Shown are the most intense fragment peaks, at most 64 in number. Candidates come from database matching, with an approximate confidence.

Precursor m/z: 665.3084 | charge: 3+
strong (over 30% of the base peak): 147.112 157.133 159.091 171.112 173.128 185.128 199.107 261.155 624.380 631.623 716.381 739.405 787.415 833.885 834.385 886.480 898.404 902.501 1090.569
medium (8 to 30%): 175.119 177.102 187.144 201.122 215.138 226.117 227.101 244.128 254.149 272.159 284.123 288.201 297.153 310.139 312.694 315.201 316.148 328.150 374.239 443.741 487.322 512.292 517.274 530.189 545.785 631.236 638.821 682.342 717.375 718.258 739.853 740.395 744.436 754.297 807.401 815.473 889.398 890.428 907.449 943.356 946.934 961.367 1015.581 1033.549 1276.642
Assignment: TPEGMDSWGFFDHLLNK
ID confidence: very strong, 99%
Mods: none
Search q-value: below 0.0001
Residues the ladder does not order: G4-M5
Fragment ions:
147.112  y1+
261.155  y2+
374.239  y3+
487.322  y4+
624.380  y5+
312.694  y5++
739.405  y6+
886.480  y7+
443.741  y7++
1033.549  y8+
517.274  y8++
1090.569  y9+
545.785  y9++
1276.642  y10+
638.821  y10++
682.342  y11++
739.853  y12++
833.885  y14++
898.404  y15++
946.934  y16++
631.623  y16+++
199.107  b2+
328.150  b3+
631.236  b6+
961.367  b9+
754.297  b13++
244.128  y2-NH3+
889.398  y15-H2O++
310.139  b3-H2O+
943.356  b9-H2O+
171.112  a2+
227.101  PE internal
284.123  PEG internal
530.189  PEGMD internal
159.091  imm W
834.385  y14++ isotope

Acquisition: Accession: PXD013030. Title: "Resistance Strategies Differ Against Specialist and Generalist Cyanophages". Sample details: organism: Synechococcus; treatment: cyanophage infection. The protein sample was treated with trypsin for digestion. Setup: Q Exactive, HCD.